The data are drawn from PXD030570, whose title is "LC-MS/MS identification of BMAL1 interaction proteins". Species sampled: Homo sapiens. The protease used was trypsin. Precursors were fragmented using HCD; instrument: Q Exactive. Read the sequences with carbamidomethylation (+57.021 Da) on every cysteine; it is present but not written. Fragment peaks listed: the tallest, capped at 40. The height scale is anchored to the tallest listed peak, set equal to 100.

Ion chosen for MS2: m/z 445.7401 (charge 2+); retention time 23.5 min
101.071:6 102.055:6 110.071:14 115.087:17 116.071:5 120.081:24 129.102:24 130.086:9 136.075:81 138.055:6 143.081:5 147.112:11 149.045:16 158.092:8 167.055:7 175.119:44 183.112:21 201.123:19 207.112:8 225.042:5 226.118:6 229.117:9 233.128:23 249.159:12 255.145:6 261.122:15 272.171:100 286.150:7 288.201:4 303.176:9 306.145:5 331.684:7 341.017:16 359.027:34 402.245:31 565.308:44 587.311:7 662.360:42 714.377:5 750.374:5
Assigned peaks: 101.07 [immonium Q]; 136.08 [immonium Y]; 158.09 [y_1-NH3]; 175.12 [y_1]; 201.12 [a_2]; 229.12 [b_2]; 233.13 [int PY-CO]; 261.12 [int PY]; 286.15 [y_2-NH3]; 303.18 [y_2]; 331.68 [y_5^2]; 402.25 [y_3]; 565.31 [y_4]; 662.36 [y_5]
Potential peptides:
1. LDPYVQR (99%)
PTMs: none
Monoisotopic mass: 889.4658 Da
Error: -0.1 ppm
Matched intensity: 48%
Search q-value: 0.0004
Source protein: Cytoplasmic dynein 1 heavy chain 1 (DYNC1H1, Q14204)
Position in protein: 829-835
Organism: Homo sapiens
Order not fixed by the main ion series: L1-D2